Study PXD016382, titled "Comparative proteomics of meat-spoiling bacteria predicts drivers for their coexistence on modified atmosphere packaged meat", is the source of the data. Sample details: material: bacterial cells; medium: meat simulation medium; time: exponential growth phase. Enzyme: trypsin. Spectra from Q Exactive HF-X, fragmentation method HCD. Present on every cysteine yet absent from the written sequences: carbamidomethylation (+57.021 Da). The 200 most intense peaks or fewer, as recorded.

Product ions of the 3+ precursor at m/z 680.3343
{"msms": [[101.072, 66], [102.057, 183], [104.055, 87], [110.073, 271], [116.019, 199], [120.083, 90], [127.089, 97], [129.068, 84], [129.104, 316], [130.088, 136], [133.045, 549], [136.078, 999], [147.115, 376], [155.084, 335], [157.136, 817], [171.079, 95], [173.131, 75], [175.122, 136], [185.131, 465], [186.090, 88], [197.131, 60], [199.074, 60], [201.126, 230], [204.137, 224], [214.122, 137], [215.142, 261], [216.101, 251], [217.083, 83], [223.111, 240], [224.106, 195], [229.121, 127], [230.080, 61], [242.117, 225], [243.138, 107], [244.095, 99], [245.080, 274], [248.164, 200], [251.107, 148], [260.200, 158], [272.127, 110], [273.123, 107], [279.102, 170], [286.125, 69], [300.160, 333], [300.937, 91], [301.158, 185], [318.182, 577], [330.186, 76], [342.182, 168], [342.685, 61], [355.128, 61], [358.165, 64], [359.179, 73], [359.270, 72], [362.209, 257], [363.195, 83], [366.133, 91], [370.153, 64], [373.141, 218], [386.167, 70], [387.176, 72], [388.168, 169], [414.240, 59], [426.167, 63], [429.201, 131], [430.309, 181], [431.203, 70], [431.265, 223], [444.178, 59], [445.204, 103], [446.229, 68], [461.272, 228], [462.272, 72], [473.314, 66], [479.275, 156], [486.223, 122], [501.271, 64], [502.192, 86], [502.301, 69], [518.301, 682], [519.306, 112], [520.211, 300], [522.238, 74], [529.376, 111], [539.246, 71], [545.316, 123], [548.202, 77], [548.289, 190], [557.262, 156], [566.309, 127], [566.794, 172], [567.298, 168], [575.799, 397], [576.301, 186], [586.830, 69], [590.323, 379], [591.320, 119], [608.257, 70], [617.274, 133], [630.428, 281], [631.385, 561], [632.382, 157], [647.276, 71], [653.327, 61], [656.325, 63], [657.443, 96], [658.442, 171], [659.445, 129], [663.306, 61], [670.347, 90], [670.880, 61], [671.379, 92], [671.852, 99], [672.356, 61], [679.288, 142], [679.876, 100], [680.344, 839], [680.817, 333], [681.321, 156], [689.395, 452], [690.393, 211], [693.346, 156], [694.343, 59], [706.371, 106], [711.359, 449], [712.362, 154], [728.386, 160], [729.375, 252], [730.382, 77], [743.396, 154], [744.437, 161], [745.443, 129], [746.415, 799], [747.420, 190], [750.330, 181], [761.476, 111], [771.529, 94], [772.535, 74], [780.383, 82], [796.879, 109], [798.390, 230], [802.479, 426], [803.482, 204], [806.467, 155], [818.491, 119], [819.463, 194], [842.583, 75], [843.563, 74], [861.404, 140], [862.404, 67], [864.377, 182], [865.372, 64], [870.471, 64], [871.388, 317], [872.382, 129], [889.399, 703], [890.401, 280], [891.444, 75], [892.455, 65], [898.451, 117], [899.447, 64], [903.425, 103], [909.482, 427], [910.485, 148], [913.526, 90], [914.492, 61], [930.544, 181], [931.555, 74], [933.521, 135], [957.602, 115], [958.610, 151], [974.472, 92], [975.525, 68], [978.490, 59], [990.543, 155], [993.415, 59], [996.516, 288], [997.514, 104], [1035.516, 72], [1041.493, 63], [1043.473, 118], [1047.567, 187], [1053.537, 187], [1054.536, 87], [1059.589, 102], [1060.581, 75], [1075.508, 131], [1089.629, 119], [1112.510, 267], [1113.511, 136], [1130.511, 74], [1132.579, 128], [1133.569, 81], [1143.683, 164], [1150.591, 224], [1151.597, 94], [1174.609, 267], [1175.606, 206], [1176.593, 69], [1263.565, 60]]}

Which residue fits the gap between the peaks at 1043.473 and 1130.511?
Here the gap is 87.038, a match for serine (S) with its residue mass of 87.032.

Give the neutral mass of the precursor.
Applying (m/z − 1.00728) × 3 yields 2037.981 Da.

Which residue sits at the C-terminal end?
K, that is, lysine.

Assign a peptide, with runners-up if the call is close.
EIVHSYCPGSYDLSINGK, secure

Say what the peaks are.
imm. Y (136.078) | y7 (746.415) | b7 (889.399) | y5 (518.301) | y3 (318.182) | y6 (631.385) | imm. C(cam) (133.045) | b6-H2O (711.359) | y8 (909.482) | y11++ (575.799) | y1 (147.115) | internal PG (155.084) | b7-H2O (871.388) | y1-H2O (129.104) | internal PGSYD (520.211) | y9 (996.516) | b7 13C (890.401) | imm. H (110.073) | b10-H2O (1112.510) | a2 (215.142) | internal SY-CO (223.111) | internal LS (201.126) | internal PGS (242.117) | y2 (204.137) | y11 (1150.591) | y4 (431.265) | internal PGS-H2O (224.106) | b5-H2O (548.289) | y7 13C (747.420) | y10 (1053.537) | y11++ 13C (576.301) | y3-NH3 (301.158) | a1 (102.057) | y11-H2O++ (566.794) | internal YD (279.102) | internal HSY (388.168) | y11-H2O++ 13C (567.298) | y6 13C (632.382) | b6-H2O 13C (712.362) | internal SY (251.107) | y8 13C (910.485) | b15++ (861.404) | b10-H2O 13C (1113.511) | y1-NH3 (130.088) | y11-H2O (1132.579) | internal DL (229.121) | b9 (1043.473) | y5 13C (519.306) | b2 (243.138) | y9 13C (997.514) | b7++ (445.204) | internal PG-CO (127.089) | y11 13C (1151.597) | internal SYD (366.133) | y10 13C (1054.536) | y11-NH3 (1133.569) | internal HSYC (548.202) | internal LS-CO (173.131) | b10 (1130.511) | b9++ (522.238) | y10-H2O (1035.516) | y5-NH3 (501.271) | y4-NH3 (414.240)
Likely co-fragmented peptide: ALDEQLVEVNTK, 2+, precursor 679.87. Ions: b2 (185.131) | y2 (248.164) | b3 (300.160) | y3 (362.209) | b4 (429.201) | b5 (557.262) | y5 (590.323) | b6 (670.347) | y6 (689.395) | y7 (802.479) | y8 (930.544) | y9 (1059.589) | y10 (1174.609)